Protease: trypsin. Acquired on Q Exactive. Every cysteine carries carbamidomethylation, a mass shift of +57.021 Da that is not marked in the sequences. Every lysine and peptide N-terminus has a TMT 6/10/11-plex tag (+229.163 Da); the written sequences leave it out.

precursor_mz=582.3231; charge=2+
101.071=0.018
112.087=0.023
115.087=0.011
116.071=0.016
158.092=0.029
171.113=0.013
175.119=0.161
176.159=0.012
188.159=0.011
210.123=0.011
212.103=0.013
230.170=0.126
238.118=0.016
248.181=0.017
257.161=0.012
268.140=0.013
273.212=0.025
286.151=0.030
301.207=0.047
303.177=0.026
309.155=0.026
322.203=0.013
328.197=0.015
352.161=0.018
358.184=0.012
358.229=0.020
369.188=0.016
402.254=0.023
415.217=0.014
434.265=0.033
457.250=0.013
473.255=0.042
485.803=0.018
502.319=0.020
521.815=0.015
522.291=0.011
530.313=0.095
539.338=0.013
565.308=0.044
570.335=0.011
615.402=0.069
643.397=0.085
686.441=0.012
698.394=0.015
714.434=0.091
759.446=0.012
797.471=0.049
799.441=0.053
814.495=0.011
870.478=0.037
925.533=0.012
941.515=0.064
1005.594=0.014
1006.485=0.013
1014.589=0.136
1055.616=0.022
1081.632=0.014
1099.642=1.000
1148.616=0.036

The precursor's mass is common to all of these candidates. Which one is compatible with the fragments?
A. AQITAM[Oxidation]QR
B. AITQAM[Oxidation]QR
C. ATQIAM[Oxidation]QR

Result: C, ATQIAM[Oxidation]QR. In terms of matched b and y ions, the counts are 5 for A, 5 for B and 7 for C.

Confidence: 0.99
What each peak is:
m/z 101.071: immonium Q
m/z 112.087: immonium R-NH3
m/z 158.092: y1-NH3
m/z 175.119: y1
m/z 230.170: tag ion
m/z 273.212: a1
m/z 286.151: y2-NH3
m/z 301.207: b1
m/z 303.177: y2
m/z 309.155: y5-NH3++
m/z 402.254: b2
m/z 457.250: y4-CH4SO
m/z 502.319: a3
m/z 530.313: b3
m/z 570.335: y5-CH4SO
m/z 615.402: a4
m/z 643.397: b4
m/z 686.441: a5
m/z 698.394: y6-CH4SO
m/z 714.434: b5
m/z 797.471: b6-CH4SO
m/z 799.441: y7-CH4SO
m/z 925.533: b7-CH4SO